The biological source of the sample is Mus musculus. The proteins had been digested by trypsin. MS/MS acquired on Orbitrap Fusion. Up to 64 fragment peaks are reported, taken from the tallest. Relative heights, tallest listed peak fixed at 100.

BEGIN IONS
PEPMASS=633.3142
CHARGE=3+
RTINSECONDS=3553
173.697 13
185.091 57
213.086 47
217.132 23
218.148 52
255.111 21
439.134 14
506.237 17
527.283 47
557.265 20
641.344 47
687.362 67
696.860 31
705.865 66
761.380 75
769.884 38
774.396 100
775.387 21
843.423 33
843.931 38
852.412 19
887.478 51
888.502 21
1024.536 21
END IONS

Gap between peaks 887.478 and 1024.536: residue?
The observed gap, 137.058, agrees with the residue mass of histidine (H), 137.059.

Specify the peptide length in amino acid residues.
The peptide has 18 residues.

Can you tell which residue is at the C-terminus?
It is lysine (K).

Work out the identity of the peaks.
y2 +AK 218.148 | y7 687.362 | y8 +S 774.396 | y9 +L 887.478 | y10 +H 1024.536 | y13++ +SGL 641.344 | y14++ +E 705.865 | y15++ +Q 769.884 | y16++ +F 843.423 | b2 +DP 213.086 | y14-H2O++ 696.860 | y15-NH3++ 761.380 | a2 185.091 | y16++ isotope 843.931

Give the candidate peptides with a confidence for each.
DPFQESGLHLSPTAAEAK
ID confidence: 0.99

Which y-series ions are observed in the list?
y2, y7, y8, y9, y10, y13, y14, y15 and y16.